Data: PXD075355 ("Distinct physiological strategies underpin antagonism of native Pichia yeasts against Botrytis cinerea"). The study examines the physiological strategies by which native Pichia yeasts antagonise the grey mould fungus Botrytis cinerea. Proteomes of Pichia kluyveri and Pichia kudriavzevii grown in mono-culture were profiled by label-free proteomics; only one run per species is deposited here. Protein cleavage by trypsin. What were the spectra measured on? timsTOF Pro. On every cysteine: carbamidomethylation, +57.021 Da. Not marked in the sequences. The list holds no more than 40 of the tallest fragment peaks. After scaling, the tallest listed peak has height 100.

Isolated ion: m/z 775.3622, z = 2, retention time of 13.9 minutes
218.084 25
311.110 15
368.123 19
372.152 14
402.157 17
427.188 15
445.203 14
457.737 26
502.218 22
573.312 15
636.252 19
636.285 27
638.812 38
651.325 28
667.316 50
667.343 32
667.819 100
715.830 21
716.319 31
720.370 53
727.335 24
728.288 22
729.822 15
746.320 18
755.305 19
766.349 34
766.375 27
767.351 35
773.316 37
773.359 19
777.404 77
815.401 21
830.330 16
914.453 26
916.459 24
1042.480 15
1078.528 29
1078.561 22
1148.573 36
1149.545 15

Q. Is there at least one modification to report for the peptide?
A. No, none.

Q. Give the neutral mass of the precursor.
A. With 1.00728 as the proton mass, (m/z − 1.00728) × 2 = 1548.710 Da.

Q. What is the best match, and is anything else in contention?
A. TDGQAYHGFGGGLNR - 0.99

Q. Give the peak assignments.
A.
mz,ion
372.152,int(DGQA)
402.157,b4
457.737,y9²⁺
573.312,y6
636.252,b6
638.812,y12²⁺
667.316,y13²⁺
715.830,y14-H2O²⁺
716.319,y14-NH3²⁺
720.370,y7
755.305,b7-H2O
766.349,prec-H2O²⁺
773.316,b7
777.404,y8
830.330,b8
914.453,y9
1148.573,y11

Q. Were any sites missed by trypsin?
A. It has none.

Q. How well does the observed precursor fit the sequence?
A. Theory gives m/z 775.3608; the error is then +1.9 ppm.